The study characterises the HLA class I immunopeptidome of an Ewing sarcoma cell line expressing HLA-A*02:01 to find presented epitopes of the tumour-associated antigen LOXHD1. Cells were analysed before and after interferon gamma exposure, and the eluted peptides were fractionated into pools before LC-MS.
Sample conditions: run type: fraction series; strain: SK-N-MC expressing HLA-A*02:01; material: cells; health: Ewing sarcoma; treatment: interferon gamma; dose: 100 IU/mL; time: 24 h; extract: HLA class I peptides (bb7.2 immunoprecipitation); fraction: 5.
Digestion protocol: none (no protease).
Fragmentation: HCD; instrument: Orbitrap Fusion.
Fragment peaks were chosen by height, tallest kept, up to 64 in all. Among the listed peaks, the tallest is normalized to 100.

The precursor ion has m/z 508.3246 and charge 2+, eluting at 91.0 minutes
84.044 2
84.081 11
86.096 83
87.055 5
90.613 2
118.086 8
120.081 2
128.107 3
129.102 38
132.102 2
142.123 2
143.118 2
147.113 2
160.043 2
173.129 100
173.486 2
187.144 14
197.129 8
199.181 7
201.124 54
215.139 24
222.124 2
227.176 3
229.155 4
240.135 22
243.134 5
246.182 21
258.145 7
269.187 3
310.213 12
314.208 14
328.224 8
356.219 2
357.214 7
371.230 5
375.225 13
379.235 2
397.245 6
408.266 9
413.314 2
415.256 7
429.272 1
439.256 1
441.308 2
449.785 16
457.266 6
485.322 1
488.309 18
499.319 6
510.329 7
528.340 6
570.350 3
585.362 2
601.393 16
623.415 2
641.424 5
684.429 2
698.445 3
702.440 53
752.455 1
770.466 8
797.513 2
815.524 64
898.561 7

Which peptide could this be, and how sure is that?
SLITLIEKV [confident]

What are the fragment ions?
118.086 y1 +V | 246.182 y2 +K | 375.225 y3 +E | 488.309 y4 +I | 601.393 y5 +L | 702.440 y6 +T | 815.524 y7 +I | 408.266 y7++ | 201.124 b2 +SL | 314.208 b3 +I | 415.256 b4 +T | 528.340 b5 +L | 641.424 b6 +I | 770.466 b7 +E | 898.561 b8 +K | 449.785 b8++ | 229.155 y2-NH3 | 357.214 y3-H2O | 684.429 y6-H2O | 797.513 y7-H2O | 397.245 b4-H2O | 510.329 b5-H2O | 623.415 b6-H2O | 752.455 b7-H2O | 173.129 a2 | 499.319 precursor-H2O++ | 187.144 IT-CO internal | 197.129 IT-H2O internal | 199.181 LI-CO internal | 215.139 IT internal | 227.176 LI internal | 240.135 EK-H2O internal | 243.134 IE internal | 258.145 EK internal | 310.213 LIT-H2O internal | 328.224 LIT internal | 356.219 LIE internal | 371.230 IEK internal | 441.308 LITL internal | 457.266 TLIE internal | 84.044 immonium E-H2O | 84.081 immonium K-NH3 | 86.096 immonium L/I

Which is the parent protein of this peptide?
Carboxypeptidase D (CPD, O75976), residues 372 to 380.

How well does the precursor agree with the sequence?
We calculate m/z 508.3235, so the error is +2.1 ppm.